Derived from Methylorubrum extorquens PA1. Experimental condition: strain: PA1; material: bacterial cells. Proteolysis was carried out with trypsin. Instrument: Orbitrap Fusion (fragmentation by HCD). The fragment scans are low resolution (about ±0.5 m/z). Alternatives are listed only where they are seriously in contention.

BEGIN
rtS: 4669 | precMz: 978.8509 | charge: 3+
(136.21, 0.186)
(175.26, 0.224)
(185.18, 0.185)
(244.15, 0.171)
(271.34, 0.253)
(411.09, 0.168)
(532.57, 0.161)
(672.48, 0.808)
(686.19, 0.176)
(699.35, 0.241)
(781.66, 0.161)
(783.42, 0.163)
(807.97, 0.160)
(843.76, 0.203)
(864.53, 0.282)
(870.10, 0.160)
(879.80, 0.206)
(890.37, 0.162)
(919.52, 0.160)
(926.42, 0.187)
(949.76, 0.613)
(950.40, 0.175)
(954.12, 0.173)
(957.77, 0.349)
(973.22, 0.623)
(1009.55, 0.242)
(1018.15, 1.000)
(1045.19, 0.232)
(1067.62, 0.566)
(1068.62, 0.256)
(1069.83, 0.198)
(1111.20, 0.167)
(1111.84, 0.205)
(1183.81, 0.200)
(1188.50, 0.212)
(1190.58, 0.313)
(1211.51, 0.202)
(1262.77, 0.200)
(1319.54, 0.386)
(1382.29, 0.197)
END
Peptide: ALLSEAESVHGLPATDPVRFGVEGIVDR (90%)
PTMs: none; Elemental formula: C129H208N36O42; Monoisotopic mass: 2933.5247 Da; Cleavages seen: 11 of 27; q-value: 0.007; Measured neutral mass: 2933.531 Da; Order not fixed by the main ion series: A1-L2, S4-E5, A6-E7, G11-L12, P13-D16, P17-E23, G24-D27
Fragment matches: y(1) 175.26 | b(2) 185.18 | y(12)++ 672.48 | b(8)-H2O 783.42 | y(23)+++ 807.97 | y(16)++ 864.53 | y(25)+++ 879.80 | y(18)++ 949.76 | y(19)++ 1018.15 | y(20)++ 1067.62 | y(21)++ 1111.20 | b(23)++ 1188.50 | y(23)++ 1211.51 | y(25)++ 1319.54